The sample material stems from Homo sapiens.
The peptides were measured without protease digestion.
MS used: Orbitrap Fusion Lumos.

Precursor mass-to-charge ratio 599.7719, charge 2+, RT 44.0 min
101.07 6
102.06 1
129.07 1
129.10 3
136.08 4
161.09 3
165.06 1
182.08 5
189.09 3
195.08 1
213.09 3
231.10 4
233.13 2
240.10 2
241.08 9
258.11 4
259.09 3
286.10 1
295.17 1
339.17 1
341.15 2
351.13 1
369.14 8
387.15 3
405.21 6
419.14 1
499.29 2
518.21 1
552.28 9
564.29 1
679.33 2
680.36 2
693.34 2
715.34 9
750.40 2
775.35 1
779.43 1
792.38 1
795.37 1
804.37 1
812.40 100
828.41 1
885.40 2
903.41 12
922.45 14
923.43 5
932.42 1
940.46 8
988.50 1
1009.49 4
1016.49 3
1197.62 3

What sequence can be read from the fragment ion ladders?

Precursor m/z 599.7719 at 2+ works out to 1197.529 Da neutral mass.

Stepping through the y ions from the C-terminus, beginning from water plus a proton (19.018):
y? 405.21: +386.19 = an unread stretch
y? 552.28: +147.07 = F
y? 715.34: +163.06 = Y
y? 812.40: +97.06 = P
y? 940.46: +128.06 = Q
Step from the final y ion to the whole peptide (MH+): 258.08 = a gap consistent with E + E

b series, reading in from the N-terminus, initial value a proton (1.007):
b2 259.09: +258.08 = a gap consistent with E + E
b3 387.15: +128.06 = Q

These singly charged ions give only part of the sequence: {258.08}QPYF{386.19}.

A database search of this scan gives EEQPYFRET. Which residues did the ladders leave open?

Gap 258.08 -> EE (258.085)
Gap 386.19 -> RET (386.191)
Whole peptide: calculated 1197.530 Da, measured 1197.529.

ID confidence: 99%
Peak identities: immonium Q (101.07), a1 (102.06), immonium Y (136.08), a2 (231.10), int EQ-18 (240.10), b2-18 (241.08), int EQ (258.11), b2 (259.09), b3-18 (369.14), b3 (387.15), y3 (405.21), y4 (552.28), int PYFR (564.29), int PYFRE (693.34), y5 (715.34), y6-17 (795.37), y6 (812.40), y7-18 (922.45), y7-17 (923.43), b7-18 (932.42), y7 (940.46)
Probably mixed in: TSDDVKEQIY, charge 2, m/z 599.29; its peaks: y1 (182.08), b2 (189.09), y2 (295.17), b4 (419.14), b5 (518.21), y5 (680.36), b7 (775.35), y6 (779.43), b8 (903.41), y8 (1009.49), b9 (1016.49)